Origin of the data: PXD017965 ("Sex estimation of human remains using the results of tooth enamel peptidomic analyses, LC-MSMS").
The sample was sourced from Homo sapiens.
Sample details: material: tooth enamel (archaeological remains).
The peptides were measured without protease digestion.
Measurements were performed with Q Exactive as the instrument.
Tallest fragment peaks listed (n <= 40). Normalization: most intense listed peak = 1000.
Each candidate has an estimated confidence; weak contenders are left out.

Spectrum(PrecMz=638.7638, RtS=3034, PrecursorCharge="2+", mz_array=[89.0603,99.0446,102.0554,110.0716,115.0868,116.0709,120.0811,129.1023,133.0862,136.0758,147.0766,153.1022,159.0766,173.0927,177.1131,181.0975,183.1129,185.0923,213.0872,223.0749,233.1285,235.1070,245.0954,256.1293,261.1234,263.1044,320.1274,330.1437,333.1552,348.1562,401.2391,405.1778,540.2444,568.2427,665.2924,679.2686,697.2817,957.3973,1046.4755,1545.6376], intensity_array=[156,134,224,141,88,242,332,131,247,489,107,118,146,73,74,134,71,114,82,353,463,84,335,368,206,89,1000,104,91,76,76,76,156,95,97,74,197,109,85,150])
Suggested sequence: PYPSYGYEPM[+15.9949]G
Confidence in the match: high
Alternative assignments: none found
Calculated mass: 1275.5118 Da | Share of listed intensity explained: 54% | Backbone bonds with an ion: 4 of 10 | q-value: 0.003 | Taxon: Homo sapiens | Stretches of unproven order: P1-Y2, P3-G6, Y7-E8, M10-G11
Peak labels:
102.0554,imm(E)
136.0758,imm(Y)
159.0766,y2-CH4SO
223.0749,y2
233.1285,a2
256.1293,y3-CH4SO
261.1234,b2
320.1274,y3
330.1437,int. YPS-H2O
348.1562,int. YPS
405.1778,int. PSYG
568.2427,int. PSYGY
665.2924,b6
697.2817,int. PSYGYE
957.3973,b8